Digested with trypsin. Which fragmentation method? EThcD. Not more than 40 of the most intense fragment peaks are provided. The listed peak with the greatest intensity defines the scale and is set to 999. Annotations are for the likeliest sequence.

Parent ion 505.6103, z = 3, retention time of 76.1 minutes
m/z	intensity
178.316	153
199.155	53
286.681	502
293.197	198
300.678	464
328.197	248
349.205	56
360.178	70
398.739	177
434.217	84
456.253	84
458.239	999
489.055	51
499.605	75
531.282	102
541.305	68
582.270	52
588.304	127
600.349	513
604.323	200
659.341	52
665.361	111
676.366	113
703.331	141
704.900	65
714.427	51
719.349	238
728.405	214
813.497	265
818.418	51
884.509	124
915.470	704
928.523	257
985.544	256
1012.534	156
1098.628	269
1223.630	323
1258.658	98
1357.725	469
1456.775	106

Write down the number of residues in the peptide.
Peptide length = 13 residues.

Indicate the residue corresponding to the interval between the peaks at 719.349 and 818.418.
The residue mass of valine (V) is 99.068, which matches the gap of 99.069.

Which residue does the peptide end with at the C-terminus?
R, that is, arginine.

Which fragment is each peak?
- y(3) +C(+57.02)VR, 434.217
- y(5) +GI, 604.323
- y(6) +D, 719.349
- y(6)^2, 360.178
- y(7) +V, 818.418
- y(8) +P, 915.470
- y(8)^2, 458.239
- z(4), 531.282
- z(5) +G, 588.304
- z(6) +D, 703.331
- z(9) +IPV, 1012.534
- z(11) +NP, 1223.630
- z(12)^2 +K, 676.366
- b(5), 600.349
- b(5)^2, 300.678
- b(6)^2 +P, 349.205
- b(7)^2 +V, 398.739
- b(8)^2 +D, 456.253
- b(10)^2 +GI, 541.305
- c(2) +FK, 293.197
- c(6), 714.427
- c(7) +V, 813.497
- c(8) +D, 928.523
- c(9) +G, 985.544
- c(10) +I, 1098.628
- c(11) +C(+57.02), 1258.658
- c(12) +V, 1357.725
- parent-H2O^3, 499.605

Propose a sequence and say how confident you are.
FKNPIPVDGIC(+57.02)VR
Confidence: 99%
Other possibilities: none

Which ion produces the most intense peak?
Assignment for m/z 458.239: y(8)^2, i.e. the last 8 residues (PVDGICVR), charge 2+.

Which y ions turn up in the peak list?
y3, y5, y6, y7 and y8.

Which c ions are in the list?
c2, c6, c7, c8, c9, c10, c11 and c12.

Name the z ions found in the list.
z4, z5, z6, z9, z11 and z12.